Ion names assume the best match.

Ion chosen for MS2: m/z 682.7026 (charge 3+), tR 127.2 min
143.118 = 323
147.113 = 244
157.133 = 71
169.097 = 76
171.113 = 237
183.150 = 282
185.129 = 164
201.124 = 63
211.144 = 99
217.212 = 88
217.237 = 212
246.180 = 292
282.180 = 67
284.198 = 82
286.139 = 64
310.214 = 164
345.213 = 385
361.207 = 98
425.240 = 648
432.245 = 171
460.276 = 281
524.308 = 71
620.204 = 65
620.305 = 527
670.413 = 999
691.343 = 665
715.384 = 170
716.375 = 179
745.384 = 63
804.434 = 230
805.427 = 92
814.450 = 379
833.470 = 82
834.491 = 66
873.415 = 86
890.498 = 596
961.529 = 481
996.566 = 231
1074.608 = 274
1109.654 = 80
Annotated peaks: y1 147.11, y2 246.18, y3 361.21, y4 460.28, y6 670.41, y7 833.47, y8 890.50, y9 961.53, y10 1074.61, b2 171.11, b3 284.20, b9 873.42, a2 143.12, internal-LA-CO 157.13, internal-PI-CO 183.15, internal-LA 185.13, internal-PI 211.14, internal-PIV 310.21, internal-PIVD 425.24, internal-PIVDV 524.31
Ranking:
1) GLIESMANGVLAGYPIVDVK 0.99
Monoisotopic mass: 2045.0867 Da
Error: -0.4 ppm
Explained intensity: 59%
Bond coverage: 12 of 19
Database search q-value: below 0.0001
Source protein: Elongation factor G (fusA, Q8DVV4)
Location: 543-562
Precursor neutral mass: 2045.086 Da
Stretches of unproven order: G1-L2, E4-G9, P15-I16

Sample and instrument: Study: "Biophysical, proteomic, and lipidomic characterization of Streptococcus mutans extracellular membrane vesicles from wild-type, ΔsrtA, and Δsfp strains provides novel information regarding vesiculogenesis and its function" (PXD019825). Sample organism: Streptococcus mutans serotype C. Sample conditions: material: cytoplasmic membrane; medium: Terleckyj defined medium; genotype: sfp deletion. Protease used: trypsin. The mass spectrometer was Q Exactive HF.